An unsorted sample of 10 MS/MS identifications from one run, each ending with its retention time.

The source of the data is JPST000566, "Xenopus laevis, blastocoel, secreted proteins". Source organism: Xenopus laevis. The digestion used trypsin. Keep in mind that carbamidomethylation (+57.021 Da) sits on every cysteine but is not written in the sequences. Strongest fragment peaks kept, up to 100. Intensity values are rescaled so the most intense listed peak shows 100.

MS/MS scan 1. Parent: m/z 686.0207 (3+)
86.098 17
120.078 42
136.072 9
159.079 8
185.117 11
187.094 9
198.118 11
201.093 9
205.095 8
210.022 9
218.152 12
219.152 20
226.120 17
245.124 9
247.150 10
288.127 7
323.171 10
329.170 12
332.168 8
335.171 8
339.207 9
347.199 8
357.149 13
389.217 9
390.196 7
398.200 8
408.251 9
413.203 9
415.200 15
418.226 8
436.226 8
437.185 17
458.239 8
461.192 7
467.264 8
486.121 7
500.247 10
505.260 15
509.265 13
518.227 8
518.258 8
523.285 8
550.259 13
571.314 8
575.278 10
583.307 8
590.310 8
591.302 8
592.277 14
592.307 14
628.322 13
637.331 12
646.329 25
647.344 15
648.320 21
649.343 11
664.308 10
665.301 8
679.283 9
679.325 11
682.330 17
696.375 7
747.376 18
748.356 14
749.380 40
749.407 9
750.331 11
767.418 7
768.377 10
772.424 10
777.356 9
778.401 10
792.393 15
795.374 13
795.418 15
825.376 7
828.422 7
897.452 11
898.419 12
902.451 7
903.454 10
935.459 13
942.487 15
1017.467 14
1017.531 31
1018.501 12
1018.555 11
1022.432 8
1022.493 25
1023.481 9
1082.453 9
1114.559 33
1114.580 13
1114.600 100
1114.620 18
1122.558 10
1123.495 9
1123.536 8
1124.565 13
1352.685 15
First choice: QVSYGFLFPPQLSSSAEAK
Certainty: 99%
Competing matches: none
Annotation: imm. F = 120.078, y_10 = 1017.531, b_9-NH3 = 1022.493, imm. L/I = 86.098, b_6 = 682.330, b_7 = 795.418, b_8 = 942.487, y_5 = 505.260, y_8 = 792.393, y_6 = 592.307, y_10 2+ = 509.265, y_11 = 1114.580, y_2 = 218.152, y_3-H2O = 329.170, y_7 = 679.325, b_7-NH3 = 778.401, internal PPQ = 323.171, b_6-H2O = 664.308, y_10-H2O 2+ = 500.247, y_9-NH3 = 903.454, y_6-NH3 = 575.278, b_9-NH3 M+1 = 1023.481, internal PQL = 339.207, internal PPQLS = 523.285, y_3 = 347.199, b_6-NH3 = 665.301, b_5-NH3 = 518.227, y_4 = 418.226, b_4-NH3 = 461.192, y_9-H2O = 902.451, y_6-NH3 2+ = 288.127, a_7 = 767.418
Elution time: 166.5 minutes

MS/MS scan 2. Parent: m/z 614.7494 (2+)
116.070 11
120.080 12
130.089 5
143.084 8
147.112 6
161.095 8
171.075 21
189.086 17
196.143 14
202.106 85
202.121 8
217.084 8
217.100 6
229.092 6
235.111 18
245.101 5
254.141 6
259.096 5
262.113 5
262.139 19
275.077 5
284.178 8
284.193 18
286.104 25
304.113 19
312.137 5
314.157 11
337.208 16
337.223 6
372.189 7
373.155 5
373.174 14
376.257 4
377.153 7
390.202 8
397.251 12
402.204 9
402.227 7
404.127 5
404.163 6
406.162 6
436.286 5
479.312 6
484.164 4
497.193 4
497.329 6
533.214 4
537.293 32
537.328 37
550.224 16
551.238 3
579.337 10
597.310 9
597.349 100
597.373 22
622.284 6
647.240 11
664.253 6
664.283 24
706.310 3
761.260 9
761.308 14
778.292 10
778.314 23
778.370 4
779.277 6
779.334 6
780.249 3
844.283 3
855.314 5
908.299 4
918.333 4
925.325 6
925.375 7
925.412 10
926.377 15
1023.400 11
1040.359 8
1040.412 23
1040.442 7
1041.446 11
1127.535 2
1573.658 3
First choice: STDFNNCQDK
Certainty: 99%
Competing matches: none
Annotation: b_3-H2O = 286.104, y_5 = 664.283, y_8 = 1040.412, y_6 = 778.314, b_2-H2O = 171.075, y_2 = 262.139, b_3 = 304.113, b_2 = 189.086, y_4 = 550.224, y_3-NH3 = 373.174, imm. F = 120.080, y_8-NH3 = 1023.400, y_5-NH3 = 647.240, y_3 = 390.202, a_2 = 161.095, y_3-H2O = 372.189, y_7 = 925.375, y_1 = 147.112, y_1-NH3 = 130.089, internal CQD = 404.127, y_4-NH3 = 533.214
Elution time: 114.6 minutes

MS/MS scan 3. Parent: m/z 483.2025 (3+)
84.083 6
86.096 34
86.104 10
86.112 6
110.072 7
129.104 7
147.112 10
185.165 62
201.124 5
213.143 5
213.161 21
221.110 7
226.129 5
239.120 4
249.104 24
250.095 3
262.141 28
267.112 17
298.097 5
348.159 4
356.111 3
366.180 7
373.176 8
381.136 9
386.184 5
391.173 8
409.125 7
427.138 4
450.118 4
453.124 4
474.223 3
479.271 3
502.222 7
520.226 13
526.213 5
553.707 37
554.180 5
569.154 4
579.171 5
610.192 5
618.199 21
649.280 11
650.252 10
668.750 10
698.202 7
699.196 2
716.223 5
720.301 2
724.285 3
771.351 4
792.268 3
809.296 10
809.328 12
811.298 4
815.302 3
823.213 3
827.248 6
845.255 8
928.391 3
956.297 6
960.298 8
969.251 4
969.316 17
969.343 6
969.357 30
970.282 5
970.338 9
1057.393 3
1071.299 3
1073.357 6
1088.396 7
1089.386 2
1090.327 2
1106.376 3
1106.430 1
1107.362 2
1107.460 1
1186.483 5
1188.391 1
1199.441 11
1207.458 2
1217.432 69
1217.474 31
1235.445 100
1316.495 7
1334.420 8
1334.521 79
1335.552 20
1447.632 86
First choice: LVEHCCEEEDK
Certainty: 99%
Competing matches: none
Annotation: y_9 = 1235.445, y_10 = 1334.521, y_9-H2O = 1217.432, a_2 = 185.165, y_8 2+ = 553.707, imm. L/I = 86.096, y_2 = 262.141, internal EH-H2O = 249.104, y_9 2+ = 618.199, b_2 = 213.161, internal EH = 267.112, y_7 = 969.316, y_4 = 520.226, y_5 = 649.280, y_1 = 147.112, y_6 = 809.296, y_3-H2O = 373.176, y_3 = 391.173, y_8-H2O = 1088.396, y_10-H2O = 1316.495, imm. H = 110.072, y_1-H2O = 129.104, y_4-H2O = 502.222, internal VEH = 366.180, internal EHC-H2O = 409.125, imm. K-NH3 = 84.083, internal VEHC = 526.213, b_9 = 1186.483, internal HC = 298.097, internal EH-CO = 239.120, internal EHC = 427.138, internal CCE = 450.118, b_4 = 479.271, y_6-NH3 = 792.268, b_8 = 1057.393, b_7 = 928.391, y_8 = 1106.376, y_8-NH3 = 1089.386, y_8 M+1 = 1107.362
Elution time: 113.0 minutes

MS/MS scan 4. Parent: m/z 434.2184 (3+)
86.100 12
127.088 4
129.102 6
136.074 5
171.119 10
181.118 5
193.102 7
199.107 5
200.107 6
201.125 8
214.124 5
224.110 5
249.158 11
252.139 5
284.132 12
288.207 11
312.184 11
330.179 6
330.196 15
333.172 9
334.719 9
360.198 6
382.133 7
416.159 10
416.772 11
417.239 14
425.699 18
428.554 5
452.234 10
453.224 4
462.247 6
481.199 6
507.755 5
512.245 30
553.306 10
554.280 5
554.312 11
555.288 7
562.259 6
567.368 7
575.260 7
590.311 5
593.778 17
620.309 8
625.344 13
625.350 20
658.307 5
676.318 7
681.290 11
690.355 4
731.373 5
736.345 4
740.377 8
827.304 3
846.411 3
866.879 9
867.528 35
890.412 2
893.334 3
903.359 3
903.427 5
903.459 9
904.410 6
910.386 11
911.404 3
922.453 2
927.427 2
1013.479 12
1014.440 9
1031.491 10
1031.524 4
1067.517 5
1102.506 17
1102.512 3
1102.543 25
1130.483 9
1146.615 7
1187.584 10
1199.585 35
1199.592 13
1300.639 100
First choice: TPAQYDAHELR
Certainty: 99%
Competing matches: none
Annotation: prec = 1300.639, y_10 = 1199.585, y_3 = 417.239, y_5 = 625.344, y_8-H2O = 1013.479, y_4 = 554.312, y_2 = 288.207, a_2 = 171.119, y_7 2+ = 452.234, y_8 = 1031.491, y_8-NH3 = 1014.440, y_6 = 740.377, b_6 = 676.318, b_2 = 199.107, imm. Y = 136.074, b_3-H2O = 252.139, y_7 = 903.427, b_6-H2O = 658.307, y_8-NH3 2+ = 507.755, prec-NH3 3+ = 428.554, y_9 = 1102.512
Elution time: 125.7 minutes

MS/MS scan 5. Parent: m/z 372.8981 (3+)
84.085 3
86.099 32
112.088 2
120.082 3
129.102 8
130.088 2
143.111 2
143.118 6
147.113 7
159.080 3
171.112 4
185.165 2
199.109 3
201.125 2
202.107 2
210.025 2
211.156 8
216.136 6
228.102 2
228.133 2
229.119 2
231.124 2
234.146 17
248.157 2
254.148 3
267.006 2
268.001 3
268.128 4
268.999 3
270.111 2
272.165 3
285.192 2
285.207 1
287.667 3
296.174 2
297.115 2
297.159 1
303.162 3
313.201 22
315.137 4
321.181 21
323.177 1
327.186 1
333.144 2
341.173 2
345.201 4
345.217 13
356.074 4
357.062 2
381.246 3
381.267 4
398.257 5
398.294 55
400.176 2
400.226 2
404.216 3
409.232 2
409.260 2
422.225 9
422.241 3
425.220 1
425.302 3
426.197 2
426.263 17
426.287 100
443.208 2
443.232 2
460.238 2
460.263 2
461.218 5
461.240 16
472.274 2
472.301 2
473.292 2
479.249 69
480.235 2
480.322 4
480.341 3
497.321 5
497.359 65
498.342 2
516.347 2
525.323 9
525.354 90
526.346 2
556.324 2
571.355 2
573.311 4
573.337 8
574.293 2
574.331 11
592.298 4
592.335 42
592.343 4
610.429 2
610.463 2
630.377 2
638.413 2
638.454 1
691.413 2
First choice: RVGLVLGTSSK
Certainty: 99%
Competing matches: none
Annotation: b_4 = 426.287, b_5 = 525.354, y_5 = 479.249, a_5 = 497.359, a_4 = 398.294, y_6 = 592.335, imm. L/I = 86.099, b_3 = 313.201, y_3 = 321.181, y_2 = 234.146, y_5-H2O = 461.240, y_6-H2O = 574.331, y_4 = 422.225, y_1-H2O = 129.102, y_1 = 147.113, internal GL-CO = 143.118, y_2-H2O = 216.136, internal GL = 171.112, y_6-H2O 2+ = 287.667, y_4-H2O = 404.216, internal LGT = 272.165, y_3-H2O = 303.162, b_2-NH3 2+ = 120.082, internal LGT-H2O = 254.148, internal GT = 159.080, y_1-NH3 = 130.088, b_3-NH3 = 296.174, b_4-NH3 = 409.260, y_5-H2O 2+ = 231.124, imm. R-NH3 = 112.088, y_7 = 691.413, y_10-NH3 2+ = 472.274, internal GTSS = 333.144, b_6 = 638.454, a_3 = 285.207
Elution time: 128.6 minutes

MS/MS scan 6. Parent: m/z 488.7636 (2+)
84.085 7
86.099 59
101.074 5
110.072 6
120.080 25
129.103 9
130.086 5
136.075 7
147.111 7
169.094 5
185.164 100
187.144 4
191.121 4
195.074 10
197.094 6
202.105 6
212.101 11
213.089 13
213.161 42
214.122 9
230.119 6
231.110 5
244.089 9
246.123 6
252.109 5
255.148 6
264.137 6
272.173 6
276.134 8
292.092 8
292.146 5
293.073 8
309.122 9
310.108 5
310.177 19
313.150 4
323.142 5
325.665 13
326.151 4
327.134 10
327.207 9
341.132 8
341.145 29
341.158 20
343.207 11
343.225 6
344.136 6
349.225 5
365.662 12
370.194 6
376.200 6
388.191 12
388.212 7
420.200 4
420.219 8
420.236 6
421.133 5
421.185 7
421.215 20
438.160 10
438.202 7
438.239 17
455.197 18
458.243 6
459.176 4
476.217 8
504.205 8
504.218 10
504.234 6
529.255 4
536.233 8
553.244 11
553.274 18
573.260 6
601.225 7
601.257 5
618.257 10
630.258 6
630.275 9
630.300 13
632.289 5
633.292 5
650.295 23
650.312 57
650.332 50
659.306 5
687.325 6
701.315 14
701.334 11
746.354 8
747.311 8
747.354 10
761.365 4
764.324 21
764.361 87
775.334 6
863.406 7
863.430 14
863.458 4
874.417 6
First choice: IVNPDQYK
Certainty: 99%
Competing matches: none
Annotation: a_2 = 185.164, y_6 = 764.361, imm. L/I = 86.099, y_5 = 650.312, b_2 = 213.161, internal PDQ = 341.145, y_3-NH3 = 421.215, y_2 = 310.177, y_4 = 553.274, internal NPDQ = 455.197, y_3 = 438.239, y_7 = 863.430, internal PD = 213.089, y_5 2+ = 325.665, internal NP = 212.101, internal NPD = 327.134, y_1-H2O = 129.103, internal VN = 214.122, b_3 = 327.207, y_6-NH3 = 747.311, internal PDQY = 504.205, y_6-H2O = 746.354, y_4-NH3 = 536.233, imm. Y = 136.075, y_1 = 147.111, imm. Q = 101.074, y_1-NH3 = 130.086, y_5-H2O = 632.289, y_5-NH3 = 633.292
Elution time: 127.8 minutes

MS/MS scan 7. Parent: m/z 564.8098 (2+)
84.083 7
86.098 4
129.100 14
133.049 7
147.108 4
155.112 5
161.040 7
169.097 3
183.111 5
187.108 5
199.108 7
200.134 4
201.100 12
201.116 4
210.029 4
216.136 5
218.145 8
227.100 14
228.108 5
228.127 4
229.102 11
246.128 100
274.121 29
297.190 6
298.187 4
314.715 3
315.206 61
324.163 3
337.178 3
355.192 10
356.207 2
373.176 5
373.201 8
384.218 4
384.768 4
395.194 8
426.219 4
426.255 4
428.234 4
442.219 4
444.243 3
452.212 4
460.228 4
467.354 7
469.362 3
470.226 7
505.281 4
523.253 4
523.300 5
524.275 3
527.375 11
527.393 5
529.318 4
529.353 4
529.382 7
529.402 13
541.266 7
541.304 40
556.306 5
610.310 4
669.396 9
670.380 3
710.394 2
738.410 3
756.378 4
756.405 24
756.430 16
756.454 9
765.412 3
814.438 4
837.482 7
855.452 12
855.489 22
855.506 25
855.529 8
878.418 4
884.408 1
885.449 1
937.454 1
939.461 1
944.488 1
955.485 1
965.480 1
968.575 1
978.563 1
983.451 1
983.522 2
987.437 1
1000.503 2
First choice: CIVSKPEPAK
Certainty: 99%
Competing matches: none
Annotation: a_2 = 246.128, y_3 = 315.206, y_5 = 541.304, b_2 = 274.121, y_8 = 855.489, y_7 = 756.430, y_1-H2O = 129.100, internal PE = 227.100, b_3-H2O = 355.192, y_6 = 669.396, b_3 = 373.201, y_2 = 218.145, internal PEPA = 395.194, imm. K-NH3 = 84.083, internal PE-CO = 199.108, y_8-H2O = 837.482, y_3-H2O = 297.190, prec-NH3 2+ = 556.306, internal SK = 216.136, internal VS = 187.108, internal PE M+1 = 228.108, y_5-H2O = 523.300, imm. L/I = 86.098, y_2-NH3 = 201.116, y_3-NH3 = 298.187, b_4-H2O = 442.219, b_7 = 814.438, y_4-H2O = 426.219, y_8 2+ = 428.234, y_1 = 147.108, b_4 = 460.228, internal PA = 169.097, y_4 = 444.243, y_5-NH3 = 524.275, y_7-H2O = 738.410, y_9 = 968.575, b_9-NH3 = 965.480
Elution time: 116.4 minutes

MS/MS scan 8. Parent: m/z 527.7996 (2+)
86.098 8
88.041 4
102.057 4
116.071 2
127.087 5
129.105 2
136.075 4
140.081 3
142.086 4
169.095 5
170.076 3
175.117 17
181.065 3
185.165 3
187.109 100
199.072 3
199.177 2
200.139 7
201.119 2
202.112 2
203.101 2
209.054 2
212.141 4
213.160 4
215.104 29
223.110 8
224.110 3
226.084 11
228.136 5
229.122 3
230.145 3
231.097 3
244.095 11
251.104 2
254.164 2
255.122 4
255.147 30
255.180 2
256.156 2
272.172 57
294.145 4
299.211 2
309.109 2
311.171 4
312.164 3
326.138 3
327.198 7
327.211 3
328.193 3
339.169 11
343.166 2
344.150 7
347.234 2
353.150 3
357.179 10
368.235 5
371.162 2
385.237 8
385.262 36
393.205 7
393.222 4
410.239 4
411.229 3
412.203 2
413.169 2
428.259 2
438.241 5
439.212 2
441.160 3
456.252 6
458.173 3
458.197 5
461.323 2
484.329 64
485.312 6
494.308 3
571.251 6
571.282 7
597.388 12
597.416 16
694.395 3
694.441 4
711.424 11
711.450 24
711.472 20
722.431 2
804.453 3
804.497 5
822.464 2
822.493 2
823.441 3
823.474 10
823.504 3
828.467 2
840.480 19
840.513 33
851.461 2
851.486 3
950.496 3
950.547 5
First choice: DVENLVIPR
Certainty: 99%
Competing matches: none
Annotation: a_2 = 187.109, y_4 = 484.329, y_2 = 272.172, y_3 = 385.262, y_2-NH3 = 255.147, b_2 = 215.104, y_6 = 711.450, y_7 = 840.480, y_1 = 175.117, y_5 = 597.416, internal EN-H2O = 226.084, internal EN = 244.095, internal ENL-H2O = 339.169, internal ENL = 357.179, y_7-NH3 = 823.474, imm. L/I = 86.098, internal NL-CO = 200.139, b_3 = 344.150, b_5 = 571.282, internal VENL = 456.252, internal NL = 228.136, b_4 = 458.197, y_3-NH3 = 368.235, y_6-NH3 = 694.441, internal LV = 213.160, a_1 = 88.041, imm. E = 102.057, internal VE = 229.122, b_4-NH3 = 441.160, internal LV-CO = 185.165, internal NLV = 327.211, b_3-H2O = 326.138, y_7-H2O = 822.493, internal VEN = 343.166, y_2-H2O = 254.164, y_5 2+ = 299.211
Elution time: 139.1 minutes

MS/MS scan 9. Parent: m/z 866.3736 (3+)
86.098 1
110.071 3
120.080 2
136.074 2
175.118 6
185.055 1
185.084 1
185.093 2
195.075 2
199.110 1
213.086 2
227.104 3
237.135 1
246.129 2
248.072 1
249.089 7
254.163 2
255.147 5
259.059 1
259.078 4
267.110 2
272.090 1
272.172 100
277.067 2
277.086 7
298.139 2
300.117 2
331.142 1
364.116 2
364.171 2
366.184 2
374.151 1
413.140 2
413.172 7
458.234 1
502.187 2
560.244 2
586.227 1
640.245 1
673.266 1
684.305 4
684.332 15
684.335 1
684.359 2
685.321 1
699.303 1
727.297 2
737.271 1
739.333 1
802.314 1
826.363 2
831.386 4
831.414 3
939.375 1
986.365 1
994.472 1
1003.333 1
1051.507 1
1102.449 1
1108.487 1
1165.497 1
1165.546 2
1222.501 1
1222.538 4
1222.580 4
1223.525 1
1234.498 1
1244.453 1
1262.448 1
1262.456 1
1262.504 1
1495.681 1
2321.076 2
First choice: M[Oxidation]ESCNVEHVCIGGGGYFPEADPR
Certainty: 99%
Competing matches: none
Annotation: y_2 = 272.172, y_6 = 684.332, b_2 = 277.086, a_2 = 249.089, internal PEAD = 413.172, y_1 = 175.118, y_2-NH3 = 255.147, y_7 = 831.386, b_2-H2O = 259.078, y_12 = 1222.538, imm. H = 110.071, internal PE = 227.104, y_3-H2O 2+ = 185.093, internal EH = 267.110, y_11 = 1165.546, b_8 2+ = 502.187, b_2-CH4SO = 213.086, imm. F = 120.080, internal PEA = 298.139, imm. Y = 136.074, b_3 = 364.116, y_2-H2O = 254.163, y_21 = 2321.076, b_3-CH4SO = 300.117, y_10 = 1108.487, b_10 = 1262.456, internal HV = 237.135, internal PE-CO = 199.110, internal CIG = 331.142, y_14 = 1495.681, b_9 = 1102.449, y_9 = 1051.507, internal SC = 248.072, y_4 = 458.234, b_10-H2O = 1244.453, b_6-CH4SO = 673.266, b_8-NH3 = 986.365, b_8 = 1003.333, imm. L/I = 86.098, b_8-CH4SO = 939.375, y_12 M+1 = 1223.525, b_15 2+ = 802.314, y_14-H2O 2+ = 739.333, b_6 = 737.271, internal CNV = 374.151, y_8 = 994.472
Elution time: 137.6 minutes

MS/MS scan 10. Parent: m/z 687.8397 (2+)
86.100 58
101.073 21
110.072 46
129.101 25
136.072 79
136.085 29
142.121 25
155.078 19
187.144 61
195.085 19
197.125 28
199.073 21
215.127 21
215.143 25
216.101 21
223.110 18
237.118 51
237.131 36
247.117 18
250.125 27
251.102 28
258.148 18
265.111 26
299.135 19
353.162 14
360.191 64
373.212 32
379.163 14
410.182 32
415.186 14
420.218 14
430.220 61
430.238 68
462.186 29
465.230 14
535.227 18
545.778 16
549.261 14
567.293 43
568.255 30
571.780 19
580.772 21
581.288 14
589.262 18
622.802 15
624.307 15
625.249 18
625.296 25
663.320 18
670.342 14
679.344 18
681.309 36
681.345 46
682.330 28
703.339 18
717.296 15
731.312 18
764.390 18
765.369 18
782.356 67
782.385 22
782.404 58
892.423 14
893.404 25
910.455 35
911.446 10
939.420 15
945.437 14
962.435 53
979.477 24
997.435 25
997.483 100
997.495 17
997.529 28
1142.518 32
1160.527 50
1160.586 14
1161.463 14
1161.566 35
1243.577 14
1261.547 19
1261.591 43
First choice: ITYSQTGGHGPEK
Certainty: 99%
Competing matches: none
Annotation: y_10 = 997.483, y_4 = 430.238, b_3-H2O = 360.191, a_2 = 187.144, a_1 = 86.100, y_11 = 1160.527, imm. H = 110.072, y_7 = 681.345, y_5 = 567.293, y_12 = 1261.591, y_9 = 910.455, y_3 = 373.212, y_11-H2O = 1142.518, internal YS = 251.102, b_2-H2O = 197.125, y_9-NH3 = 893.404, y_1-H2O = 129.101, b_2 = 215.143, y_10-H2O = 979.477, y_8 = 782.385, imm. Q = 101.073, internal SQ = 216.101, y_11 2+ = 580.772, y_11-H2O 2+ = 571.780, internal GH = 195.085, internal YS-CO = 223.110, y_2-H2O = 258.148, y_7-H2O = 663.320, prec-NH3 2+ = 679.344, y_8-H2O = 764.390, y_8-NH3 = 765.369, y_12-NH3 2+ = 622.802, y_6 = 624.307, internal YSQ = 379.163, y_5-H2O = 549.261, y_9-H2O = 892.423, y_12-H2O = 1243.577, internal TGGH = 353.162, b_4 = 465.230, b_9 = 945.437, y_9 M+1 = 911.446
Elution time: 115.5 minutes